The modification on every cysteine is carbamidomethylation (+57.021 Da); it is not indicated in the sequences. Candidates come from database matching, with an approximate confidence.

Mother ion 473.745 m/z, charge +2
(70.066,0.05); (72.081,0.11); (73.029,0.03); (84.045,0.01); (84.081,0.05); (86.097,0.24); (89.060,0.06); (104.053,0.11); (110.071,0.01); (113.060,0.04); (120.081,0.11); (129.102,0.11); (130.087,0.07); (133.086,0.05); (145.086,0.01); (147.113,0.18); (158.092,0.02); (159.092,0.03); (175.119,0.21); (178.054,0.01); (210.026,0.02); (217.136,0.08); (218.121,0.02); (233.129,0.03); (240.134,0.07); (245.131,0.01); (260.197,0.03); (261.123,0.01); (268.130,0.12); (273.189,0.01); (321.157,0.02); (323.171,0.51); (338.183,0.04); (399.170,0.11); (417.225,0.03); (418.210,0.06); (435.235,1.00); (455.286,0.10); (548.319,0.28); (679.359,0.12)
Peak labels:
435.235,y3
548.319,y4
86.097,imm L/I
175.119,y1
679.359,y5
268.130,b3
399.170,b4
72.081,imm V
104.053,imm M
217.136,int ML-CO
240.134,a3
418.210,y3-NH3
70.066,imm P
338.183,y2
417.225,y3-H2O
233.129,int PY-CO
321.157,y2-NH3
158.092,y1-NH3
245.131,int ML
261.123,int PY
84.045,a1
Possible peptides:
1. [-17.0265]-QGVMLPYR - secure, 99%
PTMs: cyclisation to pyroglutamate on the N-terminus
Chemical formula: C43H67N11O11S
Matched intensity: 65%
Cleavages seen: 5 of 7
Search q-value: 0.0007
Protein match: 40S ribosomal protein S6 (BJF96_g298, A0A366NXJ3)
Position in protein: 65-72
Order not fixed by the main ion series: Q1-V3

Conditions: In terms of species, the sample is from Verticillium dahliae JR2. The sample: strain: JR2; material: mycelium; medium: simulated xylem medium; time: 2 days; extract: GFP pull-down eluate. Digestion: trypsin. Data were collected on Q Exactive HF. The software merged each recognised isotope cluster into one peak at charge 1.